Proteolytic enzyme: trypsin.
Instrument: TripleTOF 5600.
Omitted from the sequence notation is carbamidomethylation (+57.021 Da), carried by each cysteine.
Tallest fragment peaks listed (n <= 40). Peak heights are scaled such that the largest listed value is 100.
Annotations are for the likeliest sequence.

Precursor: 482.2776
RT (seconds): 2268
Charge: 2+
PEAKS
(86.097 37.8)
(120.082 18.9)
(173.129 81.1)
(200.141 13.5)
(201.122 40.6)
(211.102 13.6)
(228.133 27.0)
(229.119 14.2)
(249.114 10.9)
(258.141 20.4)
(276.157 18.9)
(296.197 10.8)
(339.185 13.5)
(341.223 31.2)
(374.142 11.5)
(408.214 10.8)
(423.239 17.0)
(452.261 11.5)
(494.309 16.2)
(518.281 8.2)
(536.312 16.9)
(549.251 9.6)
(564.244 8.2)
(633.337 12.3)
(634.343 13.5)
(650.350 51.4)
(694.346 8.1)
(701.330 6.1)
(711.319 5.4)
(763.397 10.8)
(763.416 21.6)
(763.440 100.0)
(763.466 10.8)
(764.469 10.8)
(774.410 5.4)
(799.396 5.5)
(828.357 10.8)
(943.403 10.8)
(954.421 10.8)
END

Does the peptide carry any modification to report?
No, there is none to report.

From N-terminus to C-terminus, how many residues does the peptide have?
Length: 8 residues.

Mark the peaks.
86.097 immonium L/I; 120.082 immonium F; 173.129 a2; 201.122 b2; 276.157 y2; 296.197 b3-18; 341.223 int. LLN; 536.312 y4; 650.350 y5; 763.440 y6

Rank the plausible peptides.
SLLNLFEK
Assignment confidence: high